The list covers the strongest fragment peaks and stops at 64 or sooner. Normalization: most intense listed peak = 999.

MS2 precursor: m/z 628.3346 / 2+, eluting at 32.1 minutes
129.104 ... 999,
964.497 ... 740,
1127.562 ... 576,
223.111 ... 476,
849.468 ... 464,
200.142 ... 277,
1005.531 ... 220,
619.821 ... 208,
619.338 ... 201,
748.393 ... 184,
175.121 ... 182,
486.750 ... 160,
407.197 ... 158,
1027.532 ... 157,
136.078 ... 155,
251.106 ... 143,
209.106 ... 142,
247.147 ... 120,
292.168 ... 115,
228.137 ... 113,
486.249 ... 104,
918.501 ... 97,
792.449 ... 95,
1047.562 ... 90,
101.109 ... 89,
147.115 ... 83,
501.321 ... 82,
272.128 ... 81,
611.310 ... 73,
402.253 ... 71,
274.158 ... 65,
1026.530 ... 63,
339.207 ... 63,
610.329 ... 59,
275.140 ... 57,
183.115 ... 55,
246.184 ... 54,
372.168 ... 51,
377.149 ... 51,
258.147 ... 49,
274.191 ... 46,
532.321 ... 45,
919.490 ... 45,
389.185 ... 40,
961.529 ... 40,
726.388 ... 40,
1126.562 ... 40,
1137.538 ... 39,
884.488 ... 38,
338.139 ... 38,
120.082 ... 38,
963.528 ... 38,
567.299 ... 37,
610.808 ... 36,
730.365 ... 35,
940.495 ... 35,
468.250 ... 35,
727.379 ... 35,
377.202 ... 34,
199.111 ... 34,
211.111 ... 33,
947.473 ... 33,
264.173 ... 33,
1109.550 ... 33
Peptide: AHYALQNPDVK
Probability: 90%
Modified residues: none
Calculated monoisotopic mass: 1254.6357 Da
Cleavages seen: 4 of 10
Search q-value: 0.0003
Observed mass: 1254.655 Da
Order not fixed by the main ion series: A1-H2, A4-D9
Explained peaks: 147.12 [y1], 246.18 [y2], 884.49 [y8], 1047.56 [y9], 209.11 [b2], 372.17 [b3], 1109.55 [b10], 129.10 [y1-H2O], 619.82 [parent-NH3++], 101.11 [imm. K], 136.08 [imm. Y]
Probably co-isolated: SYSGLESTGQVK (2+, m/z 628.32): 251.11 [b2], 338.14 [b3], 748.39 [y7], 918.50 [y9], 1005.53 [y10]

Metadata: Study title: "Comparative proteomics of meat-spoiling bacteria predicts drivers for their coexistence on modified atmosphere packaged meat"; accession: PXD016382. Sample conditions: material: bacterial cells; medium: meat simulation medium; time: exponential growth phase. Digestion of the proteins employed trypsin. Acquired on Q Exactive HF-X with HCD.